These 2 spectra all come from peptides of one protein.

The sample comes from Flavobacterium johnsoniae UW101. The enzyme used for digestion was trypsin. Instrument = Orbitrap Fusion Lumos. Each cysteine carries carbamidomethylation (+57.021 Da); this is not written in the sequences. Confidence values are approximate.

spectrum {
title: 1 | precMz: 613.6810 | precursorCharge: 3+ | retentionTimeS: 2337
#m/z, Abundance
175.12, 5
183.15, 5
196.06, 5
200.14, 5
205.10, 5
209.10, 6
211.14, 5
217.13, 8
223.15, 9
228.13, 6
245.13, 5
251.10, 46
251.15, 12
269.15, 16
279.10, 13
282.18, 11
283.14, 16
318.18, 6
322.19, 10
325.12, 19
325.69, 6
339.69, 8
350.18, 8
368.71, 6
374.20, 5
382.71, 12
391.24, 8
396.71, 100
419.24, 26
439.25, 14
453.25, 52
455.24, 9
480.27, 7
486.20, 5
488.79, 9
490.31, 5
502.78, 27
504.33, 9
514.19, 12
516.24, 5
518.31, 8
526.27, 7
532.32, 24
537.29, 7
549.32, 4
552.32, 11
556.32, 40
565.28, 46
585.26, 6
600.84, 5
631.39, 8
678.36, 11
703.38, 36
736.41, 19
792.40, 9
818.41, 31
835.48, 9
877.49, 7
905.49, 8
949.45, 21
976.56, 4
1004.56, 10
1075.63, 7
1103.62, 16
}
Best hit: DRVGHINLVVPIAHIW
Confidence in the match: 99%
Fragment annotation: b7++ 396.71 | b8++ 453.25 | b5 565.28 | b9++ 502.78 | int. PIAH 419.24 | int. PIAHI 532.32 | y6 736.41 | b5++ 283.14 | b10 1103.62 | int. HI 251.15 | b10++ 552.32 | int. PIA 282.18 | b6 678.36 | b9 1004.56 | int. IAH 322.19 | y7 835.48 | b7 792.40 | y3 455.24 | int. HI-CO 223.15 | b8 905.49 | b6++ 339.69 | a5 537.29 | y4 526.27 | a8 877.49 | a10 1075.63 | int. IN 228.13 | y2 318.18 | int. AH 209.10 | y6++ 368.71 | b11++ 600.84 | int. PI-CO 183.15 | y1 205.10 | int. IN-CO 200.14 | int. PI 211.14 | a9 976.56

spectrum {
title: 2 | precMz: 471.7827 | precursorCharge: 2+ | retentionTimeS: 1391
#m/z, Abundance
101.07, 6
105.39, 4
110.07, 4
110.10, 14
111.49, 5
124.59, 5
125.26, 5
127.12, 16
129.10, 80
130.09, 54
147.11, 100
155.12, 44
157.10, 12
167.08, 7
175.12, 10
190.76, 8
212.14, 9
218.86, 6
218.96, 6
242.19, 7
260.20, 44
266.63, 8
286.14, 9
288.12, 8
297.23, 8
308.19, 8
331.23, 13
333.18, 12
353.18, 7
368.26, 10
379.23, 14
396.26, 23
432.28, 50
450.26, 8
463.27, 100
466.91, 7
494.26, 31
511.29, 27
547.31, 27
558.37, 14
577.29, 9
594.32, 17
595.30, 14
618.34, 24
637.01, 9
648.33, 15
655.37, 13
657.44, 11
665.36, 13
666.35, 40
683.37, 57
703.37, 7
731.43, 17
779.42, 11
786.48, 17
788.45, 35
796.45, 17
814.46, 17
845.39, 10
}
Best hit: [Delta:H(2)C(2)]-KGLADTALK
Confidence in the match: 90%
Fragment annotation: y1 147.11 | precursor-NH3++ 463.27 | y1-H2O 129.10 | b7 683.37 | y1-NH3 130.09 | y4 432.28 | y2 260.20 | b1 155.12 | b7-NH3 666.35 | y8 788.45 | b5-NH3 494.26 | b5 511.29 | y5 547.31 | y6 618.34 | b4 396.26 | y7 731.43 | b8 796.45 | b6-H2O 594.32 | a1 127.12 | b4-NH3 379.23 | b6-NH3 595.30 | y3 331.23 | a7 655.37 | b7-H2O 665.36 | b7-H2O++ 333.18 | b8-NH3 779.42 | a4 368.26 | b2 212.14 | b3-NH3 308.19 | int. ADT 288.12 | a3 297.23 | y2-H2O 242.19

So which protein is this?
DNA-directed RNA polymerase subunit beta' (rpoC, A5FIJ4).

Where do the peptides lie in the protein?
DRVGHINLVVPIAHIW (100-115), KGLADTALK (796-804).

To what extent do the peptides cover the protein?
Covered residues: 25/1436 (2%).